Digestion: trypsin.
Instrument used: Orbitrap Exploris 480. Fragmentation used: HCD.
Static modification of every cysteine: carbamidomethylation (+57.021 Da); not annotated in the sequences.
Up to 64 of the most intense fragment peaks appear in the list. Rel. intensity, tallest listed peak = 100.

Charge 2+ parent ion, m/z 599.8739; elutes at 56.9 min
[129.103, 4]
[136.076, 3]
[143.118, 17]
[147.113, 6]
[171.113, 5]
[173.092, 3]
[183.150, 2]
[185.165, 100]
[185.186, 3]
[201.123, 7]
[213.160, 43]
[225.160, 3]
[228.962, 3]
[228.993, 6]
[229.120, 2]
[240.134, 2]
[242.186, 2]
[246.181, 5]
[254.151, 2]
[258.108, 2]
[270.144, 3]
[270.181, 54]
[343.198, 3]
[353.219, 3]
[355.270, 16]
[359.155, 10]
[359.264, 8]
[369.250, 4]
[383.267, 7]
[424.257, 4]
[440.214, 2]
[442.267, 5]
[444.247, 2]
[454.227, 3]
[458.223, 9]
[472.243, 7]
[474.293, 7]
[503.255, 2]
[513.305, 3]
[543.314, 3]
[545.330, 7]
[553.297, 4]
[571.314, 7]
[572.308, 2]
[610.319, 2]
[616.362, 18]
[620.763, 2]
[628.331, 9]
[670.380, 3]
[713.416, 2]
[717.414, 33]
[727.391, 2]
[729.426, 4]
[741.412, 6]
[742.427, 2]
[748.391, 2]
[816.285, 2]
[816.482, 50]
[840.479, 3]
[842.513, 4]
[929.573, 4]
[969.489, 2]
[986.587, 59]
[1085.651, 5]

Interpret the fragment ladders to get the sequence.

Precursor neutral mass is 1197.733 Da (m/z 599.8739, charge state 2+).

y-ion series, C-terminus onward, starting at 19.018 (water plus a proton):
y1 147.113: +128.095 = K
y2 246.181: +99.068 = V
y3 359.264: +113.083 = L/I
y4 474.293: +115.029 = D
y5 545.330: +71.037 = A
y6 616.362: +71.032 = A
y7 717.414: +101.052 = T
y8 816.482: +99.068 = V
y9 929.573: +113.091 = L/I
y10 986.587: +57.014 = G
y11 1085.651: +99.064 = V
From the end of the y ladder to the whole peptide (MH+): 113.09 = L/I

Starting from a proton (1.007), the b series reads from the N-terminus:
b2 213.160: +212.153 = a gap that fits L/I + V (order open)
b3 270.181: +57.021 = G
b4 383.267: +113.086 = L/I
b 840.479: +457.212 = unidentified residues
Final b -> MH+ less water: 340.25 = unidentified residues

The sequence assigned to this spectrum is LVGIVTAADIVK, and its computed mass is 1197.733 Da. These steps cannot tell L from I.

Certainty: 99%
Matched peaks: y1 +K 147.113, y2 +V 246.181, y3 +I 359.264, y4 +D 474.293, y5 +A 545.330, y6 +A 616.362, y7 +T 717.414, y8 +V 816.482, y9 +I 929.573, y10 +G 986.587, y11 +V 1085.651, b2 +LV 213.160, b3 +G 270.181, b4 +I 383.267, b9 840.479, y1-H2O 129.103, a2 185.165, a3 242.186, a4 355.270, internal GI-CO 143.118, internal GI 171.113, internal TA 173.092, internal VT 201.123, internal DI 229.120, internal AAD 258.108, internal VTAA 343.198, internal TAAD 359.155, internal VGIV 369.250